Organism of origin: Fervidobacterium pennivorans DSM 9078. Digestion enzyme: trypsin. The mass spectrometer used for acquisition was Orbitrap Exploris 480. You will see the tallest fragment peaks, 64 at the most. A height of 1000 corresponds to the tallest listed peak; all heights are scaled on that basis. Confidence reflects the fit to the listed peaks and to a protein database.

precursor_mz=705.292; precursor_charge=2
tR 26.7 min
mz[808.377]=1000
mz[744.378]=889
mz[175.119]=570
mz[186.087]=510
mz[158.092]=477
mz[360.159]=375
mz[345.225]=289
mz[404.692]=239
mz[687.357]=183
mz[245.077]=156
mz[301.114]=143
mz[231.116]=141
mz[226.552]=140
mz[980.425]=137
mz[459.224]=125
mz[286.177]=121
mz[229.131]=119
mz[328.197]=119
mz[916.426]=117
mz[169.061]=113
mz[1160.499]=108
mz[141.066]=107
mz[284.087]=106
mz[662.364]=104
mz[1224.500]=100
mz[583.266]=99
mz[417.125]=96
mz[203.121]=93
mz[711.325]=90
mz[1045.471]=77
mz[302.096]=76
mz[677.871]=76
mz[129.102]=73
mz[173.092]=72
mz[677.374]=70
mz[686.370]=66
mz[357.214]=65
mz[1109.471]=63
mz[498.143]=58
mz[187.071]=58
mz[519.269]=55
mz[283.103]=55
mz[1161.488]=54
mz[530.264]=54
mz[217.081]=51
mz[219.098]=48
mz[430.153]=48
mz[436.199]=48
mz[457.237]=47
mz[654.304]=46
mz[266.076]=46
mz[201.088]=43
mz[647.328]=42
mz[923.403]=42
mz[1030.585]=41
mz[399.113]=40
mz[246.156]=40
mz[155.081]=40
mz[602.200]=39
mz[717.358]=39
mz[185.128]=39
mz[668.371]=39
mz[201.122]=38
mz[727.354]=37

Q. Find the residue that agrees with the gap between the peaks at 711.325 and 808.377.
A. Observed difference: 97.052. Matching residue: proline (P). Residue mass: 97.053.

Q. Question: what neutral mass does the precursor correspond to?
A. 1408.569 Da, where the mass equals 2 times (m/z − 1.00728).

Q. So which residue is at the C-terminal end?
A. Arginine [R].

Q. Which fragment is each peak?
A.
175.119 y(1) +R
436.199 y(3) +M[Oxidation]N
583.266 y(4) +F
654.304 y(5) +A
711.325 y(6) +G
808.377 y(7) +P
404.692 y(7)²⁺
923.403 y(8) +D
980.425 y(9) +G
1109.471 y(10) +E
1224.500 y(11) +D
186.087 b(2) +NA
301.114 b(3) +D
430.153 b(4) +E
602.200 b(6) +GD
519.269 y(4)-CH4SO
647.328 y(6)-CH4SO
744.378 y(7)-CH4SO
916.426 y(9)-CH4SO
1045.471 y(10)-CH4SO
1160.499 y(11)-CH4SO
169.061 b(2)-NH3
283.103 b(3)-H2O
284.087 b(3)-NH3
158.092 a(2)
155.081 int PG
187.071 int AD
217.081 int DE-CO
245.077 int DE
302.096 int DEG
417.125 int DEGD

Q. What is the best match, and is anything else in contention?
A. NADEGDPGAFM[Oxidation]NR (confidence 99%)